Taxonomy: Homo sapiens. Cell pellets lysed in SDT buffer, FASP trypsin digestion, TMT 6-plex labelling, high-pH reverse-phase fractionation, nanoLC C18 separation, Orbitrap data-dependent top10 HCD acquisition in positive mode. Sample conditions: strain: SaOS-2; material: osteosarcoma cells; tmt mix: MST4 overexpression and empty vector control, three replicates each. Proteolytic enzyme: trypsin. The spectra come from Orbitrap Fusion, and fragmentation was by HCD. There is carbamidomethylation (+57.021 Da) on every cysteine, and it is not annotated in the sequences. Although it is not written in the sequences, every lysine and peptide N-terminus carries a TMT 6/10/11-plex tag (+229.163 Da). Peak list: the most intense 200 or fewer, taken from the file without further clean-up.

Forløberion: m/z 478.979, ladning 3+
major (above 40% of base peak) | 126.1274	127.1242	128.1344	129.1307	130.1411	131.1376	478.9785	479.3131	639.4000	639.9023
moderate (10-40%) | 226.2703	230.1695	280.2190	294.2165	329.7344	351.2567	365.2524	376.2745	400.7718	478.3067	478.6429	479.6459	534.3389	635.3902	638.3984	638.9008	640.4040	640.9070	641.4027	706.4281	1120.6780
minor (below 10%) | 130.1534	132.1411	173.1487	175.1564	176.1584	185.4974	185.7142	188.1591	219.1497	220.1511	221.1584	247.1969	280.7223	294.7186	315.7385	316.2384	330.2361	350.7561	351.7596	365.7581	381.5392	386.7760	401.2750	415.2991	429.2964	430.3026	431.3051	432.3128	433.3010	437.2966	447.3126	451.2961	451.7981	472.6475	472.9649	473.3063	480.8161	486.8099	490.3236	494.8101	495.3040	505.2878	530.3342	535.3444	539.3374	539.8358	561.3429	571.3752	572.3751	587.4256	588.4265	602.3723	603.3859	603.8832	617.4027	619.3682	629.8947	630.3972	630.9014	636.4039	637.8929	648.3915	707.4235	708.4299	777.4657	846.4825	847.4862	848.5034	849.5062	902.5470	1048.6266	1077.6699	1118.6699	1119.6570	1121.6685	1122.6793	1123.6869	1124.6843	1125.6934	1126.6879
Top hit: KAAATSAK (confidence 99%)
Modifications: only the fixed ones | Chemical formula: C55[13C]12H118N13[15N]3O17 | Calculated mass: 1433.9174 Da | Cleavages seen: 7 of 7 | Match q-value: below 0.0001
Fragment assignments:
| m/z | ion |
|---|---|
| 376.2745 | y1 |
| 447.3126 | y2 |
| 534.3389 | y3 |
| 635.3902 | y4 |
| 706.4281 | y5 |
| 777.4657 | y6 |
| 848.5034 | y7 |
| 587.4256 | b1 |
| 294.2165 | b1 2+ |
| 329.7344 | b2 2+ |
| 365.2524 | b3 2+ |
| 400.7718 | b4 2+ |
| 451.2961 | b5 2+ |
| 494.8101 | b6 2+ |
| 530.3342 | b7 2+ |
| 473.3063 | parent-NH3 3+ |
| 478.9785 | parent 3+ |
| 230.1695 | whole tag |
| 126.1274 | tag reporter |
| 127.1242 | tag reporter |
| 128.1344 | tag reporter |
| 129.1307 | tag reporter |
| 130.1411 | tag reporter |
| 131.1376 | tag reporter |
| 132.1411 | tag reporter isotope |
| 294.7186 | b1 2+ isotope |
| 330.2361 | b2 2+ isotope |
| 401.2750 | b4 2+ isotope |
| 451.7981 | b5 2+ isotope |
| 479.3131 | parent 3+ isotope |
| 479.6459 | parent 3+ 2nd isotope |
| 535.3444 | y3 isotope |
| 588.4265 | b1 isotope |
| 849.5062 | y7 isotope |